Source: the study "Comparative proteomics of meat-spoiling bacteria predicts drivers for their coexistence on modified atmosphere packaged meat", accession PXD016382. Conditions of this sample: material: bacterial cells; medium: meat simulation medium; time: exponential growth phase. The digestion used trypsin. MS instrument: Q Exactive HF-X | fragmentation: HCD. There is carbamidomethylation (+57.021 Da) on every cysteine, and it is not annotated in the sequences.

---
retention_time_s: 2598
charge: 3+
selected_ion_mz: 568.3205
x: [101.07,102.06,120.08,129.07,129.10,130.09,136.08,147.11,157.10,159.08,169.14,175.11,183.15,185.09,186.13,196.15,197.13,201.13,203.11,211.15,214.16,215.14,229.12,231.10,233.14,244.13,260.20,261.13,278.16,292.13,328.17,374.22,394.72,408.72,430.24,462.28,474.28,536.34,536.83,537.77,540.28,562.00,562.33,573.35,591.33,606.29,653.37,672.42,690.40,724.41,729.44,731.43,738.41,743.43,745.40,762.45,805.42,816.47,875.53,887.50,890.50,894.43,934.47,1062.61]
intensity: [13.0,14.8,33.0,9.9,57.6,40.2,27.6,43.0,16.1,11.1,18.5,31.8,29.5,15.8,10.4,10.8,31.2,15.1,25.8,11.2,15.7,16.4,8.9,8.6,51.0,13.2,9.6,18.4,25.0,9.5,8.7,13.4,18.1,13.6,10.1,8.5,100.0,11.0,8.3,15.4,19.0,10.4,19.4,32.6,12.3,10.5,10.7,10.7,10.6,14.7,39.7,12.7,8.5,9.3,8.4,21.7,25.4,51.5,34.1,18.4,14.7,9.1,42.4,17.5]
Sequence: PIKGYEGAASGVVPVMK - almost certain, 99%
PTMs: none; Molecular formula: C77H127N19O22S; Monoisotopic mass: 1701.9124 Da; Mass error: +16.0 ppm; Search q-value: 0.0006; Precursor neutral mass: 1701.940 Da; Cleavage: one end was not made by the enzyme; Stretches of unproven order: P1-I2, K3-G7, A9-S10, P14-V15
What each peak is:
imm(E)	102.06
y1-18	129.10
y1-17	130.09
imm(Y)	136.08
y1	147.11
a2	183.15
b2	211.15
internal-SGV	244.13
y2-17	261.13
y2	278.16
internal-PVM	328.17
b8^2	408.72
internal-IKGY	462.28
y4	474.28
y5	573.35
y6	672.42
y7	729.44
b7	745.40